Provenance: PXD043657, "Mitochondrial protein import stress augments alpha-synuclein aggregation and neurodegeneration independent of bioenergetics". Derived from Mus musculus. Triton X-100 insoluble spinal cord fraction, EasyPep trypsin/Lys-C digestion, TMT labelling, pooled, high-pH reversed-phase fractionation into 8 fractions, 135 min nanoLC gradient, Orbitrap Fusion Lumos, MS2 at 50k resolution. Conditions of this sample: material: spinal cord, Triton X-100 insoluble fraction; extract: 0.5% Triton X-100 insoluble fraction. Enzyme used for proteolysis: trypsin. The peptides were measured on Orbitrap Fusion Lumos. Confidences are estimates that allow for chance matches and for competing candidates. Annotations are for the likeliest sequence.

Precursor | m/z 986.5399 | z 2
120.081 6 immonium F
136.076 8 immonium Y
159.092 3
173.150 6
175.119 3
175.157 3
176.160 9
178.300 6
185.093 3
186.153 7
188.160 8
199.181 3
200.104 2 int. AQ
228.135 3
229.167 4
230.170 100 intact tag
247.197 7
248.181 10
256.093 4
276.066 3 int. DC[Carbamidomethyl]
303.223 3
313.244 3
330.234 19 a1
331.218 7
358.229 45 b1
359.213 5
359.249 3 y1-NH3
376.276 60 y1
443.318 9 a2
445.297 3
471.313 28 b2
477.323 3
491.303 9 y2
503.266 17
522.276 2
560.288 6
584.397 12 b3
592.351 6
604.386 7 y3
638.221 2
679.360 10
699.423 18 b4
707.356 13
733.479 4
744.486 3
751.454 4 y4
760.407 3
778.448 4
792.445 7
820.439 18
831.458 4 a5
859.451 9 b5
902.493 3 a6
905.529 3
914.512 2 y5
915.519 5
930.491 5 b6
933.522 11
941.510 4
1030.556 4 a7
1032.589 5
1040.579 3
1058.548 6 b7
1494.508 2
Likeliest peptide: [TMT6plex]-QLIDC[Carbamidomethyl]AQYFLDK[TMT6plex]
Estimated confidence: confident
Modifications: a TMT 6/10/11-plex tag on the N-terminus, carbamidomethylation on C5 and a TMT 6/10/11-plex tag on K12
Precursor mass error: +5.6 ppm
Bond coverage: 11 of 11
Source protein: Guanine nucleotide-binding protein G(s) subunit alpha isoforms XLas (Gnas, Q6R0H7)
Position in protein: 909-920
Observed mass: 1971.065 Da
Cleavage: one end was not made by the enzyme
Residues whose order the peaks leave open: none